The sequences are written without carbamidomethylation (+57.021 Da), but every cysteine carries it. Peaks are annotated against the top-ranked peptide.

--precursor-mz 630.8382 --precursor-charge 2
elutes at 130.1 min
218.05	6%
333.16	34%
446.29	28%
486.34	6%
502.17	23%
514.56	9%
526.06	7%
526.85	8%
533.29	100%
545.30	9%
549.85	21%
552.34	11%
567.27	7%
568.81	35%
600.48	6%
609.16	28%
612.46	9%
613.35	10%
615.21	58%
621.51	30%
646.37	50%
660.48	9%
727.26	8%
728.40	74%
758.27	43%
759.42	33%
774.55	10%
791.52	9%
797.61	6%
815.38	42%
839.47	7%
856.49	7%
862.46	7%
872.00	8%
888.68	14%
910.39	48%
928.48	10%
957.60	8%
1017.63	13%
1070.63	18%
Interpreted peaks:
- 218.05: y2 +AK
- 333.16: y3 +D
- 446.29: y4 +L
- 533.29: y5 +S
- 646.37: y6 +I
- 759.42: y7 +L
- 888.68: y8 +E
- 1017.63: y9 +E
- 502.17: b4
- 615.21: b5 +L
- 728.40: b6 +I
- 815.38: b7 +S
- 928.48: b8 +L
- 549.85: y10-H2O²⁺
- 910.39: b8-H2O
- 621.51: precursor-H2O²⁺
Peptide call: (carb)-TVEELISLDAK
Confidence: very likely
PTMs: carbamylation on the N-terminus | Cleavages seen: 8 of 10 | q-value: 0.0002 | Protein match: Manganese-dependent inorganic pyrophosphatase (ppaC, P37487) | Location: 195-205 | Organism: Bacillus subtilis

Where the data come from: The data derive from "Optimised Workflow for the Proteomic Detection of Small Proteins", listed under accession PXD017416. Sample: Bacillus subtilis subsp. subtilis str. 168. The sample: strain: 168 trp+; material: cells; extract: Lys-C digest; method: LTQ Orbitrap Elite, CID. Precursors were fragmented using CID. Fragment m/z values are accurate only to about 0.5.